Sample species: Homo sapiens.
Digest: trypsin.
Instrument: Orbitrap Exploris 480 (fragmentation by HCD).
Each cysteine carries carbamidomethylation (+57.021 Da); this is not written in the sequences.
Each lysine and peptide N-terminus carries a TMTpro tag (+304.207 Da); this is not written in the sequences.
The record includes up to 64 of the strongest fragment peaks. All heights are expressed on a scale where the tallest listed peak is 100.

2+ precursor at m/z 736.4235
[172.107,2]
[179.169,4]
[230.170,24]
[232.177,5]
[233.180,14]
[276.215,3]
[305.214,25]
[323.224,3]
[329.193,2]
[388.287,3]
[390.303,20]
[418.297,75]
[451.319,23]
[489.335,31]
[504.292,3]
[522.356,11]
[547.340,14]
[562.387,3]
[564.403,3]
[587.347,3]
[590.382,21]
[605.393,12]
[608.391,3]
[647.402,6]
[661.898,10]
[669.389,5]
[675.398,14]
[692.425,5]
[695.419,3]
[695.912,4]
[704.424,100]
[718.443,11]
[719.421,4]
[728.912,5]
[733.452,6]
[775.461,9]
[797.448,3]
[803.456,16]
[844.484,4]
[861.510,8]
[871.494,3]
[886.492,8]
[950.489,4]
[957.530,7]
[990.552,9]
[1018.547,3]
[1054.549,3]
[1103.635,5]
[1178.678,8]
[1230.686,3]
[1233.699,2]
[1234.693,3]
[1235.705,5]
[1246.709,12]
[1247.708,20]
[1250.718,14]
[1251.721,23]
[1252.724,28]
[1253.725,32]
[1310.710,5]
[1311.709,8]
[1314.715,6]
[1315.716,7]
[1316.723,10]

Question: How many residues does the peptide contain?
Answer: Length: 7 residues.

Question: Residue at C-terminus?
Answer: Lysine, K.

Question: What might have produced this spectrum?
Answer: LEQQM(ox)AK
How sure: 99%
Other contenders: nothing close

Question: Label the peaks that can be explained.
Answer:
* 451.319 = y1+
* 522.356 = y2+
* 669.389 = y3+
* 797.448 = y4+
* 1054.549 = y6+
* 418.297 = b1+
* 547.340 = b2+
* 675.398 = b3+
* 803.456 = b4+
* 950.489 = b5+
* 605.393 = y3-CH4SO+
* 733.452 = y4-CH4SO+
* 861.510 = y5-CH4SO+
* 990.552 = y6-CH4SO+
* 886.492 = b5-CH4SO+
* 957.530 = b6-CH4SO+
* 390.303 = a1+
* 647.402 = a3+
* 775.461 = a4+
* 704.424 = parent-CH4SO++
* 305.214 = tag ion

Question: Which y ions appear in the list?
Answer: y1, y2, y3, y4 and y6.

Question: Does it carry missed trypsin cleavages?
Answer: No site was missed.

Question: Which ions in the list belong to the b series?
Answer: b1, b2, b3, b4 and b5.